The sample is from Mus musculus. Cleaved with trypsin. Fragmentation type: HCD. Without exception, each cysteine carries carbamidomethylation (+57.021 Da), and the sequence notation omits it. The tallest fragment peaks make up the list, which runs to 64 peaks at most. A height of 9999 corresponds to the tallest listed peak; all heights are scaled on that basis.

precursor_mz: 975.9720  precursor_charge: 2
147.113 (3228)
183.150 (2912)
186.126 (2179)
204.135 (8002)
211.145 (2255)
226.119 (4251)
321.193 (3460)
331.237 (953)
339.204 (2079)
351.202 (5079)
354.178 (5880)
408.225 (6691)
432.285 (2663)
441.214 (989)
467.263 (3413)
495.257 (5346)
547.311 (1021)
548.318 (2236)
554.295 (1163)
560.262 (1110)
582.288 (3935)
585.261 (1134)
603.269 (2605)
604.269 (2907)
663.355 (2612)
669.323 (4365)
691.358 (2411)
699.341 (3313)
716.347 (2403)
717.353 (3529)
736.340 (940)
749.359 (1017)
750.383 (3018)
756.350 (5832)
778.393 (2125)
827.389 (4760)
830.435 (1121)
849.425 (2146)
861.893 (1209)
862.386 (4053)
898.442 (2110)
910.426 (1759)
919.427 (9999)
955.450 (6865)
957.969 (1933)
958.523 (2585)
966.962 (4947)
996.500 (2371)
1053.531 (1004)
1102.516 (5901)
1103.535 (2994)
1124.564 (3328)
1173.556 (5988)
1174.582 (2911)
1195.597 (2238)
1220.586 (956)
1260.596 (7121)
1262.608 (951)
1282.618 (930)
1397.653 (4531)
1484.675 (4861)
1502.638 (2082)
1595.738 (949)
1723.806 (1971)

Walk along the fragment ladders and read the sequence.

A neutral mass of 1949.929 Da follows from the precursor at m/z 975.9720 with charge 2+.

From a start of water plus a proton (19.018), the y ions read from the C-terminal end:
y1 147.113: +128.095 = K
y2 204.135: +57.022 = G
y3 351.202: +147.067 = F
y4 408.225: +57.023 = G
y5 495.257: +87.032 = S
y6 582.288: +87.031 = S
y7 669.323: +87.035 = S
y8 756.350: +87.027 = S
y9 827.389: +71.039 = A
y10 898.442: +71.053 = A
y11 955.450: +57.008 = G
y12 1102.516: +147.066 = F
y13 1173.556: +71.040 = A
y14 1260.596: +87.040 = S
y15 1397.653: +137.057 = H
y16 1484.675: +87.022 = S
Last y ion to MH+: 466.26 = residues not identified by this step

b-ion ladder, read starting at the N-terminus, from a single proton (1.007):
b2 211.145: +210.138 = a gap that may be L/I + P (this step gives no order)
b3 339.204: +128.059 = Q
b4 467.263: +128.059 = Q
b5 554.295: +87.032 = S
b6 691.358: +137.063 = H
b7 778.393: +87.035 = S
b8 849.425: +71.032 = A
b9 996.500: +147.075 = F
b10 1053.531: +57.031 = G
b11 1124.564: +71.033 = A
b12 1195.597: +71.033 = A
b13 1282.618: +87.021 = S

Combined: [210.138]QQSHSAFGAASSSSGFGK. These steps give only the mass of each gap.

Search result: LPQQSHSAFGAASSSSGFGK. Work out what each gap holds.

Gap 210.138 -> LP (210.137)
The peptide's calculated mass is 1949.923 Da.

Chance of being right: 99%
Fragment annotation: 147.113 [y1], 183.150 [a2], 186.126 [y2-H2O], 204.135 [y2], 211.145 [b2], 226.119 [PQ internal], 321.193 [b3-H2O], 339.204 [b3], 351.202 [y3], 354.178 [PQQ internal], 408.225 [y4], 441.214 [PQQS internal], 467.263 [b4], 495.257 [y5], 554.295 [b5], 582.288 [y6], 663.355 [a6], 669.323 [y7], 691.358 [b6], 756.350 [y8], 778.393 [b7], 827.389 [y9], 849.425 [b8], 861.893 [y18-H2O²⁺], 862.386 [y18-NH3²⁺], 898.442 [y10], 910.426 [y19-H2O²⁺], 919.427 [y19²⁺], 955.450 [y11], 966.962 [precursor-H2O²⁺], 996.500 [b9], 1053.531 [b10], 1102.516 [y12], 1124.564 [b11], 1173.556 [y13], 1195.597 [b12], 1260.596 [y14], 1282.618 [b13], 1397.653 [y15], 1484.675 [y16], 1595.738 [y17-NH3]